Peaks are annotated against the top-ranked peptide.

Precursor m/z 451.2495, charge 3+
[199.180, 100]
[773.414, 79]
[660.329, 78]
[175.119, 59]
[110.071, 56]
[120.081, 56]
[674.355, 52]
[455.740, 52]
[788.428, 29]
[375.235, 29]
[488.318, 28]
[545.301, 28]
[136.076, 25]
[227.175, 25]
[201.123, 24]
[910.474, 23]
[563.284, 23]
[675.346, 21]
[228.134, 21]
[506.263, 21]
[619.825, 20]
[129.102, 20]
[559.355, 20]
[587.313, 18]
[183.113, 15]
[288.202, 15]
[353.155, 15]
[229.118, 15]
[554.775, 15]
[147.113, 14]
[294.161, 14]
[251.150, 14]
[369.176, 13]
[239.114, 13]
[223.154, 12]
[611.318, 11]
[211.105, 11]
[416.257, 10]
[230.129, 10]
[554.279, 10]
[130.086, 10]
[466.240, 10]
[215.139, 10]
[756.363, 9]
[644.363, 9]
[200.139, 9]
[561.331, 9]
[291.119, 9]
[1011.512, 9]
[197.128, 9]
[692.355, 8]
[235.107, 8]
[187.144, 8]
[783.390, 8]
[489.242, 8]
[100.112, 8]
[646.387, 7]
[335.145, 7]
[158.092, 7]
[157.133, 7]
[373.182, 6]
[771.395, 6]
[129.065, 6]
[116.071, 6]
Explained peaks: 175.12 y1+; 416.26 y3+; 545.30 y4+; 660.33 y5+; 773.41 y6+; 910.47 y7+; 455.74 y7++; 1011.51 y8+; 506.26 y8++; 563.28 y9++; 619.83 y10++; 227.18 b2+; 158.09 y1-NH3+; 554.28 y9-H2O++; 554.78 y9-NH3++; 611.32 y10-NH3++; 199.18 a2+; 200.14 int LN-CO; 201.12 int ID-CO; 223.15 int HI-CO; 228.13 int LN; 229.12 int ID; 239.11 int TH; 251.15 int HI; 335.15 int NTH-H2O; 353.16 int NTH; 466.24 int LNTH; 110.07 imm. H
Suggested sequence: LLNTHIDELQR [99%]
Modified residues: none
Elemental formula: C58H98N18O19
Precursor error: +0.8 ppm
Matched intensity: 59%
Bond coverage: 9 of 10
Source protein: Deuterosome assembly protein 1 (DEUP1, Q05D60)
Location: 576-586
Species: Homo sapiens
Measured neutral mass: 1350.727 Da
Order not shown by the fragments: L9-Q10

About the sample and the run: Taxon: Homo sapiens. Sample conditions: material: ejaculated spermatozoa. The digestion used trypsin. Fragmentation mode: HCD.